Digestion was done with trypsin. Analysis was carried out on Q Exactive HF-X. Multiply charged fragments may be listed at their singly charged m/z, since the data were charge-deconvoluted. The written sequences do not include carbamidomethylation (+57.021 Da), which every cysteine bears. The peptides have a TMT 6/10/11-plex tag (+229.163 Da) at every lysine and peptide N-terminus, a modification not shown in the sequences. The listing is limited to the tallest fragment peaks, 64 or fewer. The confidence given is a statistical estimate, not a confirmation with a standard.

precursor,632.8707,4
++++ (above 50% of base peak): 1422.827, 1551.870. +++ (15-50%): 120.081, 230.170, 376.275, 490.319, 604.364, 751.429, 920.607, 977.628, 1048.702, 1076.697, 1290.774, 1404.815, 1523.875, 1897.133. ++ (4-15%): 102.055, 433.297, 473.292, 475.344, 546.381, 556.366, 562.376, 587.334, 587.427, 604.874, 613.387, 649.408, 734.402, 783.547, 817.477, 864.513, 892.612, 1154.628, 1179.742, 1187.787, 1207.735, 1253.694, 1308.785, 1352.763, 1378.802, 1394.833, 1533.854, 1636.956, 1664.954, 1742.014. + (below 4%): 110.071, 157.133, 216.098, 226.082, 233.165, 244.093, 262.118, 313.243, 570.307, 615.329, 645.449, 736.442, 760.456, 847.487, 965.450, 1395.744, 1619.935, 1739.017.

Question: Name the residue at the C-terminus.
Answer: K = lysine.

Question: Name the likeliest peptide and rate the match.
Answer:
  KPVHGVMTNEIIFNNK, 99%

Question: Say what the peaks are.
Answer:
  102.055 E immonium
  110.071 H immonium
  120.081 F immonium
  216.098 int(TN)
  226.082 int(NE-H2O)
  230.170 cleaved tag
  244.093 int(NE)
  262.118 int(FN)
  376.275 y1
  473.292 y2-NH3
  490.319 y2
  587.334 y3-NH3
  587.427 b1
  604.364 y3
  734.402 y4-NH3
  751.429 y4
  783.547 b3
  847.487 y5-NH3
  864.513 y5
  892.612 a4
  920.607 b4
  977.628 b5
  1048.702 a6
  1076.697 b6
  1179.742 a7
  1207.735 b7
  1290.774 b8-H2O
  1308.785 b8
  1394.833 a9
  1404.815 b9-H2O
  1422.827 b9
  1523.875 a10
  1533.854 b10-H2O
  1551.870 b10
  1636.956 a11
  1664.954 b11

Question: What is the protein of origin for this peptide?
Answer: Mucin-5AC (MUC5AC, P98088), residues 4993 to 5008.

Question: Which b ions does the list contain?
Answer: b1, b3, b4, b5, b6, b7, b8, b9, b10 and b11.